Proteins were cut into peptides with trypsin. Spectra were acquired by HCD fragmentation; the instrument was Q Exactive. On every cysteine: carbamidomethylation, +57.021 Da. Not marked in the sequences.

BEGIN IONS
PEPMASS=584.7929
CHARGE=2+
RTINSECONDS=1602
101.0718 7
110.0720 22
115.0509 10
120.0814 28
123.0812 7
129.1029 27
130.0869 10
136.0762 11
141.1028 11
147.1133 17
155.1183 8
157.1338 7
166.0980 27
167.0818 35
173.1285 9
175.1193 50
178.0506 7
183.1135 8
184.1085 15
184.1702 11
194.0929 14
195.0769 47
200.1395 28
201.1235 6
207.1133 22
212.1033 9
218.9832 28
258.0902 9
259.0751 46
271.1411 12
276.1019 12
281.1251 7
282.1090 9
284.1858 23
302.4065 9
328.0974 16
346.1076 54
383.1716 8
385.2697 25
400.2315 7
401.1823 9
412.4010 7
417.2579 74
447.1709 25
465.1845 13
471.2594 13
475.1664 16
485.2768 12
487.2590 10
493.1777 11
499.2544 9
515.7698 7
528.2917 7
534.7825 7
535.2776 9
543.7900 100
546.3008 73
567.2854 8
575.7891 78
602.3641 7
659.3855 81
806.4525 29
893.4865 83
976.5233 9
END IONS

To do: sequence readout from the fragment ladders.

The precursor is at m/z 584.7929, its charge is 2+, and its neutral mass is 1167.571 Da.

y ladder, read from the C-terminal end, beginning with water plus a proton (19.018):
y1 175.1193: +156.1015 = R
y? 417.2579: +242.1386 = a gap that could be E + L/I, or K + N
y? 546.3008: +129.0429 = E
y? 659.3855: +113.0847 = L/I
y? 806.4525: +147.0670 = F
y? 893.4865: +87.0340 = S
What is left from the last y ion to MH+: 275.09 = a gap that could be M(+15.99) + Q

That gives {275.09}SFLE{242.1386}R; these steps do not settle the rest. Mass does not tell L from I, so L stands for either.

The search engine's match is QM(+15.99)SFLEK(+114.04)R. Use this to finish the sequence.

The gap of 275.09 is QM(+15.99), calculated 275.094.
The gap of 242.1386 is K(+114.04), calculated 242.138.
Peptide mass: 1167.571 Da (calculated).

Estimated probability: 99%
Ions assigned: 175.12 y1; 417.26 y2; 546.30 y3; 659.39 y4; 806.45 y5; 893.49 y6; 276.10 b2; 400.23 y2-NH3; 528.29 y3-H2O; 976.52 y7-CH4SO; 212.10 b2-CH4SO; 258.09 b2-H2O; 259.08 b2-NH3; 346.11 b3-NH3; 493.18 b4-NH3; 101.07 a1; 575.79 precursor-H2O²⁺; 485.28 LEK(+114.04) internal; 120.08 Imm-F